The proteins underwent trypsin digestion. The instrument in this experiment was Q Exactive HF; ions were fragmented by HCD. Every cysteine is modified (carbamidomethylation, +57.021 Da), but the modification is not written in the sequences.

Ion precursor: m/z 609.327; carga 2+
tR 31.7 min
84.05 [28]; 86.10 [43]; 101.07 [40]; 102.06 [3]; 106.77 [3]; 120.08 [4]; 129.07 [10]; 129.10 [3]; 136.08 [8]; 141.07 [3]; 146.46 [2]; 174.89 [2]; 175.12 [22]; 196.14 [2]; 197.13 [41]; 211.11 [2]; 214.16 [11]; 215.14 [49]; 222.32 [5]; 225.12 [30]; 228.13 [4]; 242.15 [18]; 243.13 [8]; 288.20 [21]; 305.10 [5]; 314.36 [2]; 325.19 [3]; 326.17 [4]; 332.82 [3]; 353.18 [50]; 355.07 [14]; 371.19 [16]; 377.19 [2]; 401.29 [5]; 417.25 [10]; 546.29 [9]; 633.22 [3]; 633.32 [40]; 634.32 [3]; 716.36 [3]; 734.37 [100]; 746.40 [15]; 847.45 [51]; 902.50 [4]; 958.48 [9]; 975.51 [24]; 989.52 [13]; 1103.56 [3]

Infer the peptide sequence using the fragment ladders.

The 2+ precursor at m/z 609.327 corresponds to a neutral mass of 1216.639 Da.

y-ion ladder, read starting at the C-terminus, from H2O plus a proton (19.018):
y1 175.12: +156.10 = R
y2 288.20: +113.08 = L/I
y3 417.25: +129.05 = E
y4 546.29: +129.04 = E
y5 633.32: +87.03 = S
y6 734.37: +101.05 = T
y7 847.45: +113.08 = L/I
y8 975.51: +128.06 = Q
Between the last y ion and the whole peptide (MH+): 242.14 = tentatively E + L/I, or K + N, order unknown

Take a proton (1.007) as the start and read the b series from the N-terminus:
b2 243.13: +242.12 = tentatively E + L/I, or K + N, order unknown
b3 371.19: +128.06 = Q

Combined: [242.12 Da]QLTSEELR. These steps give only the mass of each gap. Read L as L or I.

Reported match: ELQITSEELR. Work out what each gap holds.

- EL: calculated 242.127, observed 242.12
Peptide mass: 1216.630 Da (calculated).

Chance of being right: 0.99
Annotation:
84.05 imm(E-H2O)
86.10 imm(L/I)
101.07 imm(Q)
102.06 a1
175.12 y1
214.16 internal LQ-CO
215.14 a2
225.12 b2-H2O
242.15 internal LQ
243.13 b2
288.20 y2
353.18 b3-H2O
371.19 b3
417.25 y3
546.29 y4
633.32 y5
716.36 y6-H2O
734.37 y6
847.45 y7
958.48 y8-NH3
975.51 y8